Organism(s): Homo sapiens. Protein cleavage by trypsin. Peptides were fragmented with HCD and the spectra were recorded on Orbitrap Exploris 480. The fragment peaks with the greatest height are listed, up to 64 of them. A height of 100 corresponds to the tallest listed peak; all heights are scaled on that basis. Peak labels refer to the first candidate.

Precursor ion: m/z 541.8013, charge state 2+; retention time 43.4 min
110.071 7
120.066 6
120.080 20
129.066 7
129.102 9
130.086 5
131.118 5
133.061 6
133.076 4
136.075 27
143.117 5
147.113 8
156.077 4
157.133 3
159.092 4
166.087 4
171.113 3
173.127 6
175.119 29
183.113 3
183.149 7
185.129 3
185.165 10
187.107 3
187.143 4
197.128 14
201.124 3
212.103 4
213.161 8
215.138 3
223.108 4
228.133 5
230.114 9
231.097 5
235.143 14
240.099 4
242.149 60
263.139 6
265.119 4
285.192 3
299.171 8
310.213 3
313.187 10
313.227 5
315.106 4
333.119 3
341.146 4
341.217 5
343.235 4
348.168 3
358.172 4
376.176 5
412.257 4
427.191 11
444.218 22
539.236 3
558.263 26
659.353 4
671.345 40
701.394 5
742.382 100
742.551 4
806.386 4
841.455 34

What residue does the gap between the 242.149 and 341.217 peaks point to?
The interval measures 99.068 and matches valine (V), residue mass 99.068.

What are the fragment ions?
[(742.382, "y7"), (242.149, "b3"), (671.345, "y6"), (841.455, "y8"), (175.119, "y1"), (558.263, "y5"), (444.218, "y4"), (427.191, "y4-NH3"), (185.165, "int. LV-CO"), (213.161, "int. LV"), (299.171, "int. AIN"), (129.066, "b2"), (143.117, "int. VA-CO"), (228.133, "int. IN"), (341.217, "b4"), (212.103, "int. NP"), (412.257, "b5"), (185.129, "int. AL"), (157.133, "int. AL-CO"), (171.113, "int. VA")]

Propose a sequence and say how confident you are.
GALVAINPGDR [confident]

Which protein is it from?
Thiopurine S-methyltransferase (TPMT, P51580), residues 153 to 163.